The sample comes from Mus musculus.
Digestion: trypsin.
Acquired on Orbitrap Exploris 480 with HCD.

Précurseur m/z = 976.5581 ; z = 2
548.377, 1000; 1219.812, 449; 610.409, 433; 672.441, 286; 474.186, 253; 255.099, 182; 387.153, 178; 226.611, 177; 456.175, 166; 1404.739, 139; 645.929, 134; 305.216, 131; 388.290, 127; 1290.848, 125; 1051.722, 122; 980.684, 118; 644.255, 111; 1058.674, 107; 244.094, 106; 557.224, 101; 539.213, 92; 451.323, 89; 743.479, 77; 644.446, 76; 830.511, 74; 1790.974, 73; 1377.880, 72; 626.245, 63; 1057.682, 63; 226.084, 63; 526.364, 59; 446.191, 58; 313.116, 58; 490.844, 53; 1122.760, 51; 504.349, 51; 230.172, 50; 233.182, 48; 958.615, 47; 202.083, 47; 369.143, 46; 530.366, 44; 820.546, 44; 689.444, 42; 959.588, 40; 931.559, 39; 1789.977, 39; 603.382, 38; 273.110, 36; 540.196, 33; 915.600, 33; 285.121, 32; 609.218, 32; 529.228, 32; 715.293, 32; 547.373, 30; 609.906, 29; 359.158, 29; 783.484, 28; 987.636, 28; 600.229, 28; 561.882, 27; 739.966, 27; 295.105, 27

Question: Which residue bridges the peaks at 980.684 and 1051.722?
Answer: The spacing of 71.038 matches alanine (A), whose residue mass is 71.037.

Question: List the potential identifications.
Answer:
1. (+42.01)-TENSTSAPAAK(+304.21)PK(+304.21) 0.99

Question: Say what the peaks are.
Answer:
ion	m/z
y2	548.377
y6	1219.812
y6++	610.409
PAAK(+304.21) internal	672.441
b4	474.186
b2-H2O	255.099
b3	387.153
b4-H2O	456.175
b11	1404.739
y7++	645.929
cleaved tag	305.216
y7	1290.848
y4	1051.722
y3	980.684
b6-H2O	644.255
EN internal	244.094
b5-H2O	557.224
y1	451.323
y8	1377.880
EN-H2O internal	226.084
a4	446.191
y5	1122.760
AK(+304.21) internal	504.349
NS internal	202.083
b3-H2O	369.143
y2-H2O	530.366
y8++	689.444
b2	273.110
b7-H2O	715.293
a3	359.158
y10++	783.484
y9++	739.966